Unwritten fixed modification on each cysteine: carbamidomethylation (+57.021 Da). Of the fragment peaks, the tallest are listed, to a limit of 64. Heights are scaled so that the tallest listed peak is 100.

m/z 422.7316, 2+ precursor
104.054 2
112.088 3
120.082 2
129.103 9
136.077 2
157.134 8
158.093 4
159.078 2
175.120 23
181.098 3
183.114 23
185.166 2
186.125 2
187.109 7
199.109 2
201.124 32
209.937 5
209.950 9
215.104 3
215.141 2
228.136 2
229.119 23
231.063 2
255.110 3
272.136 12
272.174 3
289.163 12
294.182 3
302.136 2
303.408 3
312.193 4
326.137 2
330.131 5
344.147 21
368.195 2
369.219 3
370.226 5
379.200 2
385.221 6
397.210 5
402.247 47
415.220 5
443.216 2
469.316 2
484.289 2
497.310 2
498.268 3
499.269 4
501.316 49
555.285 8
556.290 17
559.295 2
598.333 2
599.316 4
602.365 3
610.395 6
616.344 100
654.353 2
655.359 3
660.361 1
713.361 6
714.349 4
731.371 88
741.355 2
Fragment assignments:
mz,ion
175.120,y1
289.163,y2
402.247,y3
501.316,y4
616.344,y5
731.371,y6
229.119,b2
344.147,b3
443.216,b4
158.093,y1-NH3
272.136,y2-NH3
385.221,y3-NH3
484.289,y4-NH3
598.333,y5-H2O
599.316,y5-NH3
713.361,y6-H2O
714.349,y6-NH3
326.137,b3-H2O
201.124,a2
415.220,a4
187.109,int DV-CO
215.104,int DV
228.136,int IN
231.063,int DD
330.131,int DDV
112.088,immonium R-NH3
Sequences that fit:
1. LDDVINR | 99%
PTMs: none
Error: +4.3 ppm
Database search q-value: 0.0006
Protein match: GH23390p (Dmel\CG6028, Q95SI7)
Taxon: Drosophila melanogaster
Measured neutral mass: 843.449 Da
Residues whose order the peaks leave open: none

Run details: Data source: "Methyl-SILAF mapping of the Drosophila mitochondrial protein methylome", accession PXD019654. The sample was obtained from Drosophila melanogaster. Larvae grown on holidic food with light or isotope-labelled serine; total larval proteins reduced, alkylated, trypsin-digested, desalted on C18; LC-MS/MS on Q Exactive HF. Digestion: trypsin. Method used for fragmentation: HCD.